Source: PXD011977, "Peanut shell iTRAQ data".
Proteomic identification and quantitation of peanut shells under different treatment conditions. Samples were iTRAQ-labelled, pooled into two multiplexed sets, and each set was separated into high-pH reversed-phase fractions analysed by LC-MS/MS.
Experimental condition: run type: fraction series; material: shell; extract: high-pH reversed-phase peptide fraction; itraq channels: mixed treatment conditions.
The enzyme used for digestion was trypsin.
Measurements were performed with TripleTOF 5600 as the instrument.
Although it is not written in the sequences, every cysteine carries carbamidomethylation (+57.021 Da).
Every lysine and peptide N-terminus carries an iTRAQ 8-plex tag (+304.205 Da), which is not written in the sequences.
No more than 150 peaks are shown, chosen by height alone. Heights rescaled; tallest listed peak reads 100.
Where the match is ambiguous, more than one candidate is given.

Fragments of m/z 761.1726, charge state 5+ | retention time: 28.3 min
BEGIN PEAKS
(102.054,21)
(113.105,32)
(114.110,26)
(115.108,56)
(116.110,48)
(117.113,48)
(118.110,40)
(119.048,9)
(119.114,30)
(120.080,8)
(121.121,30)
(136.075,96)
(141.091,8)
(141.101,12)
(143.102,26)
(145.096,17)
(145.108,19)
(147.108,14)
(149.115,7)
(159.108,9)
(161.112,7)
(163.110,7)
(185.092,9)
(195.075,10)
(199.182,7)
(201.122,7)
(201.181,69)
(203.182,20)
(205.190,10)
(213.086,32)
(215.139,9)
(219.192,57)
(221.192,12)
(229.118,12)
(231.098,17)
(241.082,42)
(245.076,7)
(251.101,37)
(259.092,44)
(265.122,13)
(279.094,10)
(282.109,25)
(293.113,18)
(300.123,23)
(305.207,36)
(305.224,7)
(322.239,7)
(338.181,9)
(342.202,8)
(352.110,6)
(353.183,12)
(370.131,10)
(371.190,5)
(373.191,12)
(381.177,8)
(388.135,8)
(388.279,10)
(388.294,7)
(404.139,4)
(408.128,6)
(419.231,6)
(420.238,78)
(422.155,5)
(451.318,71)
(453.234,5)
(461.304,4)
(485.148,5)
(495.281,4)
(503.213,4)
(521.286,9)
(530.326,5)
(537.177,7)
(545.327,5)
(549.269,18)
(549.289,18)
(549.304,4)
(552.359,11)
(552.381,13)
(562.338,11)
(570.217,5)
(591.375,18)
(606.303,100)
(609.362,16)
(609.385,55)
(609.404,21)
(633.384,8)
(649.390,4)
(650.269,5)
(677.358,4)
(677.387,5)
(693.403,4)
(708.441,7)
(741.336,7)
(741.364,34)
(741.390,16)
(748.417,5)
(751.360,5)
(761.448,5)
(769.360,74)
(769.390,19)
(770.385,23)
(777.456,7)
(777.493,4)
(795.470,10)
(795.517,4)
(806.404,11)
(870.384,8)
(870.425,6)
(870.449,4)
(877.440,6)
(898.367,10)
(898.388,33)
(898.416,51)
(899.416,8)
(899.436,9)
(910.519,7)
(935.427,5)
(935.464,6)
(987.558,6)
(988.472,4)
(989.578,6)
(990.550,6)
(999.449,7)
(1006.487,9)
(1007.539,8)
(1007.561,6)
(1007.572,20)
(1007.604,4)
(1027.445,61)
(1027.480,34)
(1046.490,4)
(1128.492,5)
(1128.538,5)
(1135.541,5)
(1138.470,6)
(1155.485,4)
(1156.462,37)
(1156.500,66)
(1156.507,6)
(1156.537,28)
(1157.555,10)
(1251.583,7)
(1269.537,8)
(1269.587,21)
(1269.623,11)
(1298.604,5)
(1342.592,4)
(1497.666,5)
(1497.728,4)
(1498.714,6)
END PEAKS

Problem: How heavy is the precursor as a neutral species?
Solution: Evaluating 5 × (m/z − 1.00728) gives 3800.827 Da.

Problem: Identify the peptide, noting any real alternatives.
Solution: DEGYEEELLDYEEEDEKAPDSVGTK
Confidence in the match: firm, 99%

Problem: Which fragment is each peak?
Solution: 102.054 imm. E | 113.105 reporter | 114.110 reporter | 115.108 reporter | 116.110 reporter | 117.113 reporter | 118.110 reporter | 119.114 reporter | 121.121 reporter | 136.075 imm. Y | 342.202 internal LLD | 388.135 internal EEE | 420.238 b1 | 422.155 internal YEE | 451.318 y1 | 495.281 y7-H2O++ | 521.286 a2 | 549.289 b2 | 552.359 y2 | 591.375 y3-H2O | 606.303 b3 | 609.385 y3 | 633.384 internal EKA | 748.417 internal DEKA | 751.360 b4-H2O | 769.360 b4 | 777.493 y5-H2O | 898.416 b5 | 899.416 b5 13C | 910.519 y6 | 990.550 y7-NH3 | 1007.572 y7 | 1027.445 b6 | 1138.470 b7-H2O | 1156.500 b7 | 1251.583 b8-H2O | 1269.587 b8 | 1497.666 b10